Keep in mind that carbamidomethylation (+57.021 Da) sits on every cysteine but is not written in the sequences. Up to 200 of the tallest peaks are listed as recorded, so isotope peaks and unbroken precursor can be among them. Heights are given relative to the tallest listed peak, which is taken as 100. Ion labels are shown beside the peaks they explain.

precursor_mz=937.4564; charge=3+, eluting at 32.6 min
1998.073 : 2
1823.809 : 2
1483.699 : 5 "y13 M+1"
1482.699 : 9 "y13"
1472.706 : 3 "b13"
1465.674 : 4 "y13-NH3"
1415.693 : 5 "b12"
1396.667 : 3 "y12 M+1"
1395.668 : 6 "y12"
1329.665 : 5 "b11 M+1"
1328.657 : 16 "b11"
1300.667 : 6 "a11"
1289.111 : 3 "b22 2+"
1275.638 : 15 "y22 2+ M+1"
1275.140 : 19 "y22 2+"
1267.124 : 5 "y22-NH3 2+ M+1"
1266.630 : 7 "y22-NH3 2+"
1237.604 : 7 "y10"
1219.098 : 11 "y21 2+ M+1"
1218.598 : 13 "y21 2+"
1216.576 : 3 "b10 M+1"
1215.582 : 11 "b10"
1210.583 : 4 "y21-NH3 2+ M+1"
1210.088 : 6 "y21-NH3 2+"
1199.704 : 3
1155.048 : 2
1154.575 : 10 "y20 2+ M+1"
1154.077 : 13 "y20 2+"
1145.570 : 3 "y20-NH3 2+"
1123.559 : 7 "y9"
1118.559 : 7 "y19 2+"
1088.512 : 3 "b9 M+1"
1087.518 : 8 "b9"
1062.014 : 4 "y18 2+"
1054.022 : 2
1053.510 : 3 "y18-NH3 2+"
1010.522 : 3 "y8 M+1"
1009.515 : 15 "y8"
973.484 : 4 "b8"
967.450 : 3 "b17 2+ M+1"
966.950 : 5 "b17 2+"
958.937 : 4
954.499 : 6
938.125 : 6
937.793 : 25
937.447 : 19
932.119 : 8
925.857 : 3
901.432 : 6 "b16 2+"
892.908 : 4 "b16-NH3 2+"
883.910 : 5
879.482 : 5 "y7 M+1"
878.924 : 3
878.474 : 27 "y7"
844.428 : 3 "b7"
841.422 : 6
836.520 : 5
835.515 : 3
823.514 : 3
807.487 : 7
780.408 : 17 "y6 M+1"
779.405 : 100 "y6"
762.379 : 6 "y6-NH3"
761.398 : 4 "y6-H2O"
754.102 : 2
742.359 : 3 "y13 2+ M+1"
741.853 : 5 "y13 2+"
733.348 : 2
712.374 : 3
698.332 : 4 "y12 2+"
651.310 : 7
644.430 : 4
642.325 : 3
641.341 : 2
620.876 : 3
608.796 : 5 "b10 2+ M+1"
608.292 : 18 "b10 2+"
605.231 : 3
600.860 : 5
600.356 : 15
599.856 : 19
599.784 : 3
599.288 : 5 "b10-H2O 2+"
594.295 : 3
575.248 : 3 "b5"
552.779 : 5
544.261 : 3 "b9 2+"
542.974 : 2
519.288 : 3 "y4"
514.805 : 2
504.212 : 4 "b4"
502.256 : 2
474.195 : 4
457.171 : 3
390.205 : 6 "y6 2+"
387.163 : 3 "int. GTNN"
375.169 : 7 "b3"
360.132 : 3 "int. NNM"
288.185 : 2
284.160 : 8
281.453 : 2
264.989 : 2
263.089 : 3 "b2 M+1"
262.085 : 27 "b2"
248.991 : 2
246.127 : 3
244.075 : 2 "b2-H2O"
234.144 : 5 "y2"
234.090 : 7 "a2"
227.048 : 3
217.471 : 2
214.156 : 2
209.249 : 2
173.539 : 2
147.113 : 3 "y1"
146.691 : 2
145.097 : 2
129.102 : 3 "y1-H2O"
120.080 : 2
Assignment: TCLEALRENQISGTNNMVPYRESK
Match confidence: very high, 99%
Modifications: only the fixed ones
Elemental formula: C116H192N36O41S2
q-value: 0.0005
Precursor neutral mass: 2809.347 Da
Order not shown by the fragments: T1-C2, P19-Y20, R21-E22

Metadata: The peptides come from proteins digested with trypsin. The instrument used was Orbitrap Fusion.